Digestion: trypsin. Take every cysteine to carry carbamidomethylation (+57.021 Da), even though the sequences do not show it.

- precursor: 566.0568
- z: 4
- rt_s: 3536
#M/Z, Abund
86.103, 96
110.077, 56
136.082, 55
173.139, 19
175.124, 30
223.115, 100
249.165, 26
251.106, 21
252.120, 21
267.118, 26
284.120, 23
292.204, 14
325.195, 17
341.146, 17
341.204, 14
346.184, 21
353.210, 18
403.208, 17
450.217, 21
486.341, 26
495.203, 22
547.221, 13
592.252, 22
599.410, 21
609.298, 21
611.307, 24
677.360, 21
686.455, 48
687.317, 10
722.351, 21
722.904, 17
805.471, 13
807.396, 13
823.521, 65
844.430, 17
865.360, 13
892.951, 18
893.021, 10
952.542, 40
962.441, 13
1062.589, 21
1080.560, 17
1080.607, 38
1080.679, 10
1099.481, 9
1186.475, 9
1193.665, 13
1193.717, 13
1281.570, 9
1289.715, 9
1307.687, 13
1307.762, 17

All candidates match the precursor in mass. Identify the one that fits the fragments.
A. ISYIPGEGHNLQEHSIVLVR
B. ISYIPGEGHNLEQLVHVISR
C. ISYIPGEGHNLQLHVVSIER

Option A, ISYIPGEGHNLQEHSIVLVR.

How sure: high
What each peak is:
823.52  y7
686.46  y6
952.54  y8
1080.61  y9
175.12  y1
486.34  y4
284.12  int(PGE)
592.25  int(PGEGHN)
346.18  b3-H2O
599.41  y5
1062.59  y9-H2O
892.95  y16^2
722.90  y12^2
341.15  int(PGEG)
844.43  y15^2
1307.76  y11
807.40  y14-NH3^2
1193.72  y10
1289.72  y11-H2O